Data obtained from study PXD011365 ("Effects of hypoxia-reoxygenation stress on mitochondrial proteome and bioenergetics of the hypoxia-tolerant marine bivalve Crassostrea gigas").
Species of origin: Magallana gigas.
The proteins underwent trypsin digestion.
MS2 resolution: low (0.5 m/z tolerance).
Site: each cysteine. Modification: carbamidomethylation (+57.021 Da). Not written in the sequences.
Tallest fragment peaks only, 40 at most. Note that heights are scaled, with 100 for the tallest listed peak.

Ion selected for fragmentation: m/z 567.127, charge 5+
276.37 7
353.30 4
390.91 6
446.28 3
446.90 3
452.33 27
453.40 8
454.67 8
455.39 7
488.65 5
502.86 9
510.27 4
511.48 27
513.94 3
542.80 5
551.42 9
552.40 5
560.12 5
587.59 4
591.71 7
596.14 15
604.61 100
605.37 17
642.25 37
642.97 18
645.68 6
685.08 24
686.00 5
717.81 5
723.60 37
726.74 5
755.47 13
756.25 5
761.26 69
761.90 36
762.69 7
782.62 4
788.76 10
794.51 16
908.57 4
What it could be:
1. RPVVVNDQIVIRPIMILALTYDHR (prob. 90%)
Intensity explained: 59%; Backbone bonds with an ion: 6 of 23; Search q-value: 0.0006; Measured neutral mass: 2830.599 Da; Residues the ladder does not order: R1-V3, N6-D7, V10-R24
Annotated peaks:
276.37 7 b5 2+
353.30 4 b3
390.91 6 b7 2+
446.28 3 none
446.90 3 none
452.33 27 b4
453.40 8 b4 isotope
454.67 8 b8 2+
455.39 7 none
488.65 5 none
502.86 9 none
510.27 4 none
511.48 27 b9 2+
513.94 3 none
542.80 5 none
551.42 9 b5
552.40 5 none
560.12 5 none
587.59 4 none
591.71 7 none
596.14 15 none
604.61 100 y15 3+
605.37 17 none
642.25 37 y16 3+
642.97 18 none
645.68 6 none
685.08 24 y17 3+
686.00 5 none
717.81 5 none
723.60 37 none
726.74 5 none
755.47 13 none
756.25 5 none
761.26 69 y19 3+
761.90 36 none
762.69 7 none
782.62 4 none
788.76 10 none
794.51 16 y20 3+
908.57 4 b8